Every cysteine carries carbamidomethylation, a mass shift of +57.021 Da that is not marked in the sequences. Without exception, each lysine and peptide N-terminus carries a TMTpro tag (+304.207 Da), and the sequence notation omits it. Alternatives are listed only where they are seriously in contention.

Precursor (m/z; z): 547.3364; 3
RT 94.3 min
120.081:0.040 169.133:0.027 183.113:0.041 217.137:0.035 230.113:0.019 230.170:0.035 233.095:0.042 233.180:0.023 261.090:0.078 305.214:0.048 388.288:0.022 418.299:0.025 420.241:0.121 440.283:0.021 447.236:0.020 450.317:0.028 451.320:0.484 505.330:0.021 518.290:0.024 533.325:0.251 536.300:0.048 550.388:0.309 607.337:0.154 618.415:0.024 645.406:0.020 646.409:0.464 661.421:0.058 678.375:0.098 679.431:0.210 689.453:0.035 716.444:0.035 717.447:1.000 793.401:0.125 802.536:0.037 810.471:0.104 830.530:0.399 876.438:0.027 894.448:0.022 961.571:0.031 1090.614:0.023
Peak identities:
451.320: y1 +K
550.388: y2 +V
679.431: y3 +E
810.471: y4 +M
420.241: b1 +D
533.325: b2 +I
646.409: b3 +L
717.447: b4 +A
830.530: b5 +L
961.571: b6 +M
1090.614: b7 +E
661.421: y3-H2O
505.330: a2
618.415: a3
689.453: a4
802.536: a5
233.095: int ME-CO
261.090: int ME
305.214: whole tag
Possible peptides: {"DILALMEVK": "confident, 99%"}
Modifications: only the fixed ones | Elemental formula: C62[13C]14H132N12[15N]4O20S | Share of listed intensity explained: 81% | Backbone bonds with an ion: 8 of 8 | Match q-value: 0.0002 | Source protein: THAP domain-containing protein 11 (Thap11, D3ZHX2) | Location: 260-268 | Organism: Rattus norvegicus | Measured neutral mass: 1638.987 Da | Order taken from the database: none

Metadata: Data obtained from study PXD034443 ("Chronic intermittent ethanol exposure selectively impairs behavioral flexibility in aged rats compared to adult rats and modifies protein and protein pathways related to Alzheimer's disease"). The specimen is from Rattus norvegicus. Sample details: material: hippocampus; time: aged (70 weeks old at start); tmt mix: ethanol gavage and water gavage rats; fraction: 12. The protease used was trypsin. Measured on Q Exactive HF.